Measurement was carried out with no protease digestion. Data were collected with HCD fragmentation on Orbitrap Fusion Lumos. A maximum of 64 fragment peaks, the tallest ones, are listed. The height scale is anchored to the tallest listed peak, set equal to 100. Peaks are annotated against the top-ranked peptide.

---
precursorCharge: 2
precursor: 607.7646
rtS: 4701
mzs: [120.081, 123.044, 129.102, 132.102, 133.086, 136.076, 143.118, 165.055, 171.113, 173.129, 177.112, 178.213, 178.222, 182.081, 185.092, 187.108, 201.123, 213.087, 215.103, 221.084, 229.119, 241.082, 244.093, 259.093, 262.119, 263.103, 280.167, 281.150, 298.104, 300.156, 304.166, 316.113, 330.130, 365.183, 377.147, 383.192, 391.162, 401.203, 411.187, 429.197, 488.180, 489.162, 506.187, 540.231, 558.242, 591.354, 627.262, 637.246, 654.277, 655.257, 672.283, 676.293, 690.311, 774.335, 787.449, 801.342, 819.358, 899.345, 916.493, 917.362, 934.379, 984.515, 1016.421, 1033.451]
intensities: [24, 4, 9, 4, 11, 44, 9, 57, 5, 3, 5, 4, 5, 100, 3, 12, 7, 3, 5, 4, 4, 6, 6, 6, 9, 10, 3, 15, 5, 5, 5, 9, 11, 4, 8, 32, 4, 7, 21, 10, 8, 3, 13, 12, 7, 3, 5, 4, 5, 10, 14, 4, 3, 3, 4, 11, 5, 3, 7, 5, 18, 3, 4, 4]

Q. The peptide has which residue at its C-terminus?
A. Residue: tyrosine (Y).

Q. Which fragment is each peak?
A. 182.081 [y1 +Y] | 281.150 [y2 +V] | 259.093 [b2 +EE] | 316.113 [b3 +G] | 429.197 [b4 +I] | 558.242 [b5 +E] | 672.283 [b6 +N] | 819.358 [b7 +F] | 934.379 [b8 +D] | 1033.451 [b9 +V] | 241.082 [b2-H2O] | 298.104 [b3-H2O] | 411.187 [b4-H2O] | 540.231 [b5-H2O] | 654.277 [b6-H2O] | 655.257 [b6-NH3] | 801.342 [b7-H2O] | 917.362 [b8-NH3] | 1016.421 [b9-NH3] | 401.203 [a4] | 143.118 [int GI-CO] | 171.113 [int GI] | 187.108 [int DV-CO] | 215.103 [int DV] | 244.093 [int EN] | 262.119 [int NF] | 263.103 [int FD] | 300.156 [int EGI] | 377.147 [int NFD] | 391.162 [int ENF] | 506.187 [int ENFD] | 120.081 [imm. F] | 136.076 [imm. Y]

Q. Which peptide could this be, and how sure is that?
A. EEGIENFDVY, probability 99%

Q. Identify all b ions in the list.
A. b2, b3, b4, b5, b6, b7, b8 and b9.

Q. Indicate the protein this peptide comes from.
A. Hydroxysteroid dehydrogenase-like protein 2 (HSDL2, Q6YN16), residues 251 to 260.

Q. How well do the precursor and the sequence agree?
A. Theoretical m/z 607.7642; mass error +0.6 ppm.